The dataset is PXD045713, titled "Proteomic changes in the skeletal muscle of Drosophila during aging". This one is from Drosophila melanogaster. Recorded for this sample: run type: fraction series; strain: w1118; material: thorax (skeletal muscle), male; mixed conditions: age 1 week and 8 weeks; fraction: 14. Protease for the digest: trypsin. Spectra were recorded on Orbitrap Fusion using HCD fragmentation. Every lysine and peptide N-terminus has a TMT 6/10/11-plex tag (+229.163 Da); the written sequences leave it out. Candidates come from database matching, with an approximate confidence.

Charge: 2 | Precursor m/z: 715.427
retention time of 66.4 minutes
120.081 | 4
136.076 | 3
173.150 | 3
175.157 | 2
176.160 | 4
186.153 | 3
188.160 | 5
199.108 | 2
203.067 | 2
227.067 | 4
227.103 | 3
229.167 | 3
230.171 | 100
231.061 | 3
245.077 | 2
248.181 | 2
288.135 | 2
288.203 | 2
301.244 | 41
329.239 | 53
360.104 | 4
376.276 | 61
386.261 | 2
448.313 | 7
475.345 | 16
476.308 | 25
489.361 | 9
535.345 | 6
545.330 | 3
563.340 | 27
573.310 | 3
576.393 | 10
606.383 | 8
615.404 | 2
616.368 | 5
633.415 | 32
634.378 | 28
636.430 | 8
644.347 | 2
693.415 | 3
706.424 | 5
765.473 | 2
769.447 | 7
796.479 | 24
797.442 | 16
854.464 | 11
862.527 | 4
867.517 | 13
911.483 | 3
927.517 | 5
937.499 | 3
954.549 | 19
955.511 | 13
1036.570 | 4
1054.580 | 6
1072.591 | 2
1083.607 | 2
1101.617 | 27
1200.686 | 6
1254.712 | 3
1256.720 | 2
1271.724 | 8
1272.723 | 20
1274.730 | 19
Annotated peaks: 376.276 y1 | 475.345 y2 | 576.393 y3 | 633.415 y4 | 796.479 y5 | 867.517 y6 | 954.549 y7 | 1101.617 y8 | 329.239 b1 | 476.308 b2 | 563.340 b3 | 634.378 b4 | 797.442 b5 | 854.464 b6 | 955.511 b7 | 1054.580 b8 | 615.404 y4-H2O | 1083.607 y8-H2O | 545.330 b3-H2O | 616.368 b4-H2O | 937.499 b7-H2O | 1036.570 b8-H2O | 301.244 a1 | 448.313 a2 | 535.345 a3 | 606.383 a4 | 769.447 a5 | 927.517 a7 | 706.424 p-H2O++ | 120.081 imm F | 136.076 imm Y | 230.171 whole tag
Putative IDs: {"VFSAYGTVK": "almost certain, 99%"}
Modifications: only the fixed ones
Bond coverage: 8 of 8
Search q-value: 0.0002
Source protein: Protein boule (bol, Q24207)
Position in protein: 52-60
Taxon: Drosophila melanogaster
Observed mass: 1428.839 Da
Residues whose order the peaks leave open: none